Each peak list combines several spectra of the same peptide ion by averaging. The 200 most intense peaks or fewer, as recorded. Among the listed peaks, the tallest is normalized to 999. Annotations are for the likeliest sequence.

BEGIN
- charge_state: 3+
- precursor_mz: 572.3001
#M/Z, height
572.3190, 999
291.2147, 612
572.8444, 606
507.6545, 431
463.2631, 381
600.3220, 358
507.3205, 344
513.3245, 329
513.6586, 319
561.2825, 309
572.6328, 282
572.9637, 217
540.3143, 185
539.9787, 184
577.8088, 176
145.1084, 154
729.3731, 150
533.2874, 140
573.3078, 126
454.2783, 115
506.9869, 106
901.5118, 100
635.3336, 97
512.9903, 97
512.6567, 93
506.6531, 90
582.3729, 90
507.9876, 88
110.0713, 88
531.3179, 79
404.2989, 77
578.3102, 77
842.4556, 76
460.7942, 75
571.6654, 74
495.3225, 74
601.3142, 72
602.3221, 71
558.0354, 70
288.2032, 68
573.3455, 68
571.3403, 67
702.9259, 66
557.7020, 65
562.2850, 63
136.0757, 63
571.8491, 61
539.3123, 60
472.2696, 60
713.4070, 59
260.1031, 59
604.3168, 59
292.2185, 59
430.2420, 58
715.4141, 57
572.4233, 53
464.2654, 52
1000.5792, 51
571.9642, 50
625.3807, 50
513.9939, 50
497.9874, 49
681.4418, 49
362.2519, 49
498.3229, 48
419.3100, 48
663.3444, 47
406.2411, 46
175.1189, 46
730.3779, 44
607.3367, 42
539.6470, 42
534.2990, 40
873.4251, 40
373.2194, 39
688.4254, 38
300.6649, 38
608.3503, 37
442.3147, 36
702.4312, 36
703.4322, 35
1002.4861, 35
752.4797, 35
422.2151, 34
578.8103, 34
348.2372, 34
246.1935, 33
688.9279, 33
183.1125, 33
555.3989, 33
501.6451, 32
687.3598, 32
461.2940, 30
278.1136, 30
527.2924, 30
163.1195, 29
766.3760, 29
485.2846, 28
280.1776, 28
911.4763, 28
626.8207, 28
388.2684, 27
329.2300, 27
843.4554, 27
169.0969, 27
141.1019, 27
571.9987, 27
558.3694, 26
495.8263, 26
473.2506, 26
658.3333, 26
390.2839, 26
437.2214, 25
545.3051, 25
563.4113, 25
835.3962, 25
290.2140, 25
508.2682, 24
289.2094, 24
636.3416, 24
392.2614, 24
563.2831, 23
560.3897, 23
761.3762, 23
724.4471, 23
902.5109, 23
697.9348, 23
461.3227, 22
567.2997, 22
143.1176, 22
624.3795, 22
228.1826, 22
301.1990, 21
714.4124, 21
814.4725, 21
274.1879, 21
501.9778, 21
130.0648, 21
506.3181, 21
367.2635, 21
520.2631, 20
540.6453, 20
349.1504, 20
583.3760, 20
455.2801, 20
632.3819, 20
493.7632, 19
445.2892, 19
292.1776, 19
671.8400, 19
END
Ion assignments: 291.21 y1 +K[iTRAQ4plex]; 406.24 y2 +D; 463.26 y3 +G; 600.32 y4 +H; 300.66 y4++; 713.41 y5 +I; 437.22 y6++ +C[Carbamidomethyl]; 493.76 y7++ +L; 577.81 y9++ +PA; 671.84 y11++ +GM; 373.22 b2 +[iTRAQ4plex]-LD; 430.24 b3 +G; 561.28 b4 +M; 658.33 b5 +P; 729.37 b6 +A; 842.46 b7 +L; 1002.49 b8 +C[Carbamidomethyl]; 626.82 b10++ +IH; 274.19 y1-NH3; 533.29 a4; 814.47 a7; 110.07 immonium H; 145.11 cleaved tag; 292.22 y1 isotope; 464.27 y3 isotope; 534.30 a4 isotope; 562.29 b4 isotope; 563.28 b4 2nd isotope; 578.31 y9++ isotope; 578.81 y9++ 2nd isotope; 714.41 y5 isotope; 730.38 b6 isotope; 843.46 b7 isotope
Hits:
1. [iTRAQ4plex]-LDGMPALC[Carbamidomethyl]IHGDK[iTRAQ4plex] - 99%
PTMs: an iTRAQ 4-plex tag on the N-terminus, carbamidomethylation on C8 and an iTRAQ 4-plex tag on K13
Intensity explained: 28%
Residues whose order the peaks leave open: L1-D2

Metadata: Sample species: Plasmodium falciparum. Peptides were fragmented with HCD.